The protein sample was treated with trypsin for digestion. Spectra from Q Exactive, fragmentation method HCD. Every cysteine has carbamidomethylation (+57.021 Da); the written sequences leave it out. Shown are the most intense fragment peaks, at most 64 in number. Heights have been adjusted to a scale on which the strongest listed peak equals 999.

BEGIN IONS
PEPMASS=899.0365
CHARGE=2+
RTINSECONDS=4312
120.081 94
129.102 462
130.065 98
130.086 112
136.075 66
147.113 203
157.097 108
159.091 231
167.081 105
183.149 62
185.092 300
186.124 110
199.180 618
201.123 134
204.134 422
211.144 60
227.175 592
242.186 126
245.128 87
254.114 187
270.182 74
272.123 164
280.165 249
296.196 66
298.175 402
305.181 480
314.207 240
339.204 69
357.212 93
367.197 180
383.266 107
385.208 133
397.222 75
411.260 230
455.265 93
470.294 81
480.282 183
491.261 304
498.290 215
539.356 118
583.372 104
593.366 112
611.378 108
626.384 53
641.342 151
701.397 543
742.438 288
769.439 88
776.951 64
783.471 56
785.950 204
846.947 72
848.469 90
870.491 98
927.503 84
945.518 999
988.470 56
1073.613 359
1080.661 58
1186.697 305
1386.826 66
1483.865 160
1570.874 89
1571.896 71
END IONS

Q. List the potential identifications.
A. LLSPSILKPFPLWTGK (0.99)

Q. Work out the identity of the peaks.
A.
  120.081 F immonium
  129.102 y1-H2O
  130.086 y1-NH3
  147.113 y1
  157.097 int. SP-CO
  159.091 W immonium
  167.081 int. SP-H2O
  183.149 int. PL-CO
  185.092 int. SP
  186.124 y2-H2O
  199.180 a2
  201.123 int. LS
  204.134 y2
  211.144 int. PL
  227.175 b2
  242.186 int. LK
  245.128 int. PF
  254.114 int. SPS-H2O
  272.123 int. SPS
  280.165 int. LSP-H2O
  296.196 b3-H2O
  298.175 int. LSP
  305.181 y3
  314.207 b3
  383.266 a4
  385.208 int. LSPS
  397.222 int. PLW
  411.260 b4
  455.265 int. PFPL
  470.294 a5
  480.282 b5-H2O
  491.261 y4
  498.290 b5
  539.356 int. PSILK
  593.366 b6-H2O
  611.378 b6
  641.342 int. PFPLW
  701.397 y6
  742.438 y13++
  776.951 y14-H2O++
  785.950 y14++
  848.469 y7
  927.503 y8-H2O
  945.518 y8
  1073.613 y9
  1186.697 y10
  1483.865 y13